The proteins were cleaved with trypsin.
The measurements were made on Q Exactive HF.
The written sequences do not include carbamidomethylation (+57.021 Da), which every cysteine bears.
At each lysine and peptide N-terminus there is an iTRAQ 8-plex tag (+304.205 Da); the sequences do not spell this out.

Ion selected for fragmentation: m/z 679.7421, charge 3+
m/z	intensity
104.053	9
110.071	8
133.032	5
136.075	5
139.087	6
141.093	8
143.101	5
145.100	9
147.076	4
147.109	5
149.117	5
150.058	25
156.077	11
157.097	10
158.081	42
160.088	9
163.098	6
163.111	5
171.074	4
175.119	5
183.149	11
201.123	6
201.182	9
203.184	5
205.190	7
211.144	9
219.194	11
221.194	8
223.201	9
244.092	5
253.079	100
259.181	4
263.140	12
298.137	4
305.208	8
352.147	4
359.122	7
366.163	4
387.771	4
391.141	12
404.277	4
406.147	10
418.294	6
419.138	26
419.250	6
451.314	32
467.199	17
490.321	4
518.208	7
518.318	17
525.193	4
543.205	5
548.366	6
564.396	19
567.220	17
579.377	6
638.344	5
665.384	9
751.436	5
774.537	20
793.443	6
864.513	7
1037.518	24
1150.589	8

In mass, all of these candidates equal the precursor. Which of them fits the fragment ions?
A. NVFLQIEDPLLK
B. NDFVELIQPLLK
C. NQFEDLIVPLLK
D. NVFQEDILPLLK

D, which is NVFQEDILPLLK. Looking at matched b and y ions, we get 7 for A, 5 for B, 5 for C and 10 for D.

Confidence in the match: 0.99
Peak assignments: 451.314 -> y(1) | 564.396 -> y(2) | 774.537 -> y(4) | 387.771 -> y(4)^2+ | 419.250 -> b(1) | 518.318 -> b(2) | 665.384 -> b(3) | 793.443 -> b(4) | 1037.518 -> b(6) | 1150.589 -> b(7) | 751.436 -> y(10)-18^2+ | 490.321 -> a(2) | 305.208 -> cleaved tag